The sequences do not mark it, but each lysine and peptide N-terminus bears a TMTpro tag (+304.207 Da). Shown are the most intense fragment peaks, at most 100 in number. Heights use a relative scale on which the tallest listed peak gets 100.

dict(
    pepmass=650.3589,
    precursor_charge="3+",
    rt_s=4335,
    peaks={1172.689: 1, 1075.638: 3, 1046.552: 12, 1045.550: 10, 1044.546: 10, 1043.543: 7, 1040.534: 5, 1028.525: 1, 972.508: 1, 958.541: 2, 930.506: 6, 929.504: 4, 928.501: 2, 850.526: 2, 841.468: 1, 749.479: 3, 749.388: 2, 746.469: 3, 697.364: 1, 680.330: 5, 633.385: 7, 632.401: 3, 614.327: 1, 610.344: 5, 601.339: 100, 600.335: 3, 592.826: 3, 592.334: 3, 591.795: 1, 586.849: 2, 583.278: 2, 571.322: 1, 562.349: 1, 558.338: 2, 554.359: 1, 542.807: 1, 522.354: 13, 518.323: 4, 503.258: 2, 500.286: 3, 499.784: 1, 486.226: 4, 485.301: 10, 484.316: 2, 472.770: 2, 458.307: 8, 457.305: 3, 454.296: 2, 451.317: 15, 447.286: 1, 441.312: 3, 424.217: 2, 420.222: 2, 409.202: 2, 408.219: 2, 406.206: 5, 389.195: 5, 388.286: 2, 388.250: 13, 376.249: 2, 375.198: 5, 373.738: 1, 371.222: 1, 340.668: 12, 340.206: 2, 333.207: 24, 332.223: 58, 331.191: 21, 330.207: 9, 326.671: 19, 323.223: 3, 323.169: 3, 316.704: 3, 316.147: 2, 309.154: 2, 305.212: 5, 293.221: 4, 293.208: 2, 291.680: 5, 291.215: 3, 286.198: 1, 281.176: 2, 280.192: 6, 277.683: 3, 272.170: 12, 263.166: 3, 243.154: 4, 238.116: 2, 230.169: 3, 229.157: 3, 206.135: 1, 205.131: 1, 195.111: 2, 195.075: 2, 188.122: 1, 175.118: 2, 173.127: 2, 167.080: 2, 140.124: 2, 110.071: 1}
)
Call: T[Phospho]PPPPPQTVQAK - very likely
Precursor mass error: -6.7 ppm
Intensity explained: 13%
Bond coverage: 9 of 11
Precursor neutral mass: 1948.055 Da
Fragment annotation:
| m/z | ion |
|---|---|
| 451.317 | y1+ |
| 522.354 | y2+ |
| 749.479 | y4+ |
| 850.526 | y5+ |
| 1075.638 | y7+ |
| 1172.689 | y8+ |
| 586.849 | y8++ |
| 486.226 | b1+ |
| 583.278 | b2+ |
| 680.330 | b3+ |
| 632.401 | y3-H2O+ |
| 633.385 | y3-NH3+ |
| 485.301 | b2-H3PO4+ |
| 305.212 | cleaved tag |

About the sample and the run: TMT-labelled peptides enriched for phosphopeptides (pS/pT/pY), fractionated, analysed by LC-MS with a 180 min gradient. Recorded for this sample: fraction: 7. Digestion protease: trypsin. Acquired with HCD fragmentation.